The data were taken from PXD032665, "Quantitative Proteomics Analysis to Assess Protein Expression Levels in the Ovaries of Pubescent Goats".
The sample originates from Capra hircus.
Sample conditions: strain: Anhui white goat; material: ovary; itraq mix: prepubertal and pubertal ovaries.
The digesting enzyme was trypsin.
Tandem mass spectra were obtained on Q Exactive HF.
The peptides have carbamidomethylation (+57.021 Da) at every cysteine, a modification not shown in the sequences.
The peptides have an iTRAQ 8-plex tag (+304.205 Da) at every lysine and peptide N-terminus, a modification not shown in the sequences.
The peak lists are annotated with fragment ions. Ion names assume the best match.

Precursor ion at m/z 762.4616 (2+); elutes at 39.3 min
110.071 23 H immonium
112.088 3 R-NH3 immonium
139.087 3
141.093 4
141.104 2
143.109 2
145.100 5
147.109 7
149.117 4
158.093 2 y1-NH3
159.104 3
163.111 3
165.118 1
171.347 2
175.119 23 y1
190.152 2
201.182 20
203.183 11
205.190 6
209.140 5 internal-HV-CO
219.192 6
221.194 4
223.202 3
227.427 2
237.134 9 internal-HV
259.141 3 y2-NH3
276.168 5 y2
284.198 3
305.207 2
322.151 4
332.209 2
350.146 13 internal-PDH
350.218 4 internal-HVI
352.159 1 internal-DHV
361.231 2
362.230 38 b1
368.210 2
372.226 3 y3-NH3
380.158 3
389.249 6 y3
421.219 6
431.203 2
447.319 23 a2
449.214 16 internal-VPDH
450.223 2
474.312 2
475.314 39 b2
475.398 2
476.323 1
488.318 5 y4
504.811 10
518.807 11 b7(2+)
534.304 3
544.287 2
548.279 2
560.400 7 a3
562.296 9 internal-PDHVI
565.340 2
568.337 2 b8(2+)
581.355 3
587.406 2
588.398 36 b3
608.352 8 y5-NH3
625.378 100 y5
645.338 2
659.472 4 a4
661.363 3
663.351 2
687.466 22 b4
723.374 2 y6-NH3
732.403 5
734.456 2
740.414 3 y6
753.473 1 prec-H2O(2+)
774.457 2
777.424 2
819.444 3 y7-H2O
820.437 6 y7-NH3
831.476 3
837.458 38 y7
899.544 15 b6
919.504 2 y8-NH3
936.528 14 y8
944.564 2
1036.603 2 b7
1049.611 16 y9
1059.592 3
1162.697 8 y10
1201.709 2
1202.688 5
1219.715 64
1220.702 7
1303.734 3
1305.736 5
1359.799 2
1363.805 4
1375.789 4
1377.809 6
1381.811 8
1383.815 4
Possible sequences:
* GLLVPDHVITR (very strong)
Mods: only the fixed ones
Calculated monoisotopic mass: 1522.9138 Da
Precursor mass error: -3.4 ppm
Intensity explained: 65%
Taxon: Capra hircus